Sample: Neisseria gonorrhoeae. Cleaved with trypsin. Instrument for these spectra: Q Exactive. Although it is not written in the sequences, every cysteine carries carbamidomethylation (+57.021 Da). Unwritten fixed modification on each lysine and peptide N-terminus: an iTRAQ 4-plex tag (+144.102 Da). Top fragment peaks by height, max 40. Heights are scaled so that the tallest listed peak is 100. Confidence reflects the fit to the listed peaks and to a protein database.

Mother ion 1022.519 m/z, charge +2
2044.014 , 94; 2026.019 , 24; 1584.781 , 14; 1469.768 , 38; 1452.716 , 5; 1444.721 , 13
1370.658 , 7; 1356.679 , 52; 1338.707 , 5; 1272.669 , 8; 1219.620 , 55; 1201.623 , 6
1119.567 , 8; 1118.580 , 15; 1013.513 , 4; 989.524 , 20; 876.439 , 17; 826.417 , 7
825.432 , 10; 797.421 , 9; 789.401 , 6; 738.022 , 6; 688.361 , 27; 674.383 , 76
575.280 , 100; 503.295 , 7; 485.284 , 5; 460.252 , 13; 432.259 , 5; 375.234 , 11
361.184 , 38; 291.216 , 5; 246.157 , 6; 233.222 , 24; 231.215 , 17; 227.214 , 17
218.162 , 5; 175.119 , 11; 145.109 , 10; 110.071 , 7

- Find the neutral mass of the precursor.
  First m/z − 1.00728, then × 2: 2043.023 Da.

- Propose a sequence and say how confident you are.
  TDVDLHTELSDGIESLR - 99%

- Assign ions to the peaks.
  110.071 = Imm-H, 145.109 = tag ion, 175.119 = y1, 218.162 = a1, 246.157 = b1, 361.184 = b2, 375.234 = y3, 432.259 = a3, 460.252 = b3, 575.280 = b4, 674.383 = y6, 688.361 = b5, 789.401 = y7, 825.432 = b6, 876.439 = y8, 989.524 = y9, 1013.513 = precursor-H2O++, 1118.580 = y10, 1201.623 = y11-H2O, 1219.620 = y11, 1356.679 = y12, 1370.658 = b11, 1452.716 = y13-NH3, 1469.768 = y13, 1584.781 = y14

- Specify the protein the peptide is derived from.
  DNA polymerase I (polA, A0AB74E8S3), residues 246 to 262; number of other genes with the same peptide: 1.

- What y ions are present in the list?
  y1, y3, y6, y7, y8, y9, y10, y11, y12, y13 and y14.